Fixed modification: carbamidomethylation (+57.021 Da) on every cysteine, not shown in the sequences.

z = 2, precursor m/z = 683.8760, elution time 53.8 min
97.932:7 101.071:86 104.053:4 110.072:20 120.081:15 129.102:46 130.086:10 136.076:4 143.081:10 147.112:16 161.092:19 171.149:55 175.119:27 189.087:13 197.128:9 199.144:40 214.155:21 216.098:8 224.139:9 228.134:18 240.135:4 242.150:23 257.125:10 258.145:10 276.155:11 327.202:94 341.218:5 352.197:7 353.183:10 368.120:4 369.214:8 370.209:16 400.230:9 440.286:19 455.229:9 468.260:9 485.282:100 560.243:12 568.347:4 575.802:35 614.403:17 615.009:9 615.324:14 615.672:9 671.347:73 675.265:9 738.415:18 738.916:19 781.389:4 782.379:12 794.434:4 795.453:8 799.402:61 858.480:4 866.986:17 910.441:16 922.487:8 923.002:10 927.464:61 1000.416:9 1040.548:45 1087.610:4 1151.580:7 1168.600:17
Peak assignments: y1 +R at 175.12; y4 +PNV at 485.28; y6 +GE at 671.35; y7 +Q at 799.40; y8 +Q at 927.46; y9 +L at 1040.55; y10 +Q at 1168.60; b2 +VV at 199.14; b3 +Q at 327.20; b4 +L at 440.29; b5 +Q at 568.35; y4-NH3 at 468.26; y7-H2O at 781.39; y7-NH3 at 782.38; y8-NH3 at 910.44; y8-H2O^2 at 455.23; y10-NH3 at 1151.58; y10-H2O^2 at 575.80; a2 at 171.15; internal-QL-CO at 214.16; internal-VQ at 228.13; internal-QL at 242.15; internal-QQ at 257.13; internal-VQL at 341.22; internal-QLQ at 370.21; imm(Q) at 101.07
ID: VVQLQQGEPNVR - 99%
Calculated mass: 1365.7365 Da | Precursor error: +0.7 ppm | Backbone bonds with an ion: 7 of 11 | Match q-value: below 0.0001 | Protein: Arginine--tRNA ligase, cytoplasmic (NEMVEDRAFT_v1g229489, A7S644)

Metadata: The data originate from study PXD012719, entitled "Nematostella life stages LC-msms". Sample organism: Nematostella vectensis. The protease here was trypsin. Fragmentation: HCD; instrument: Q Exactive.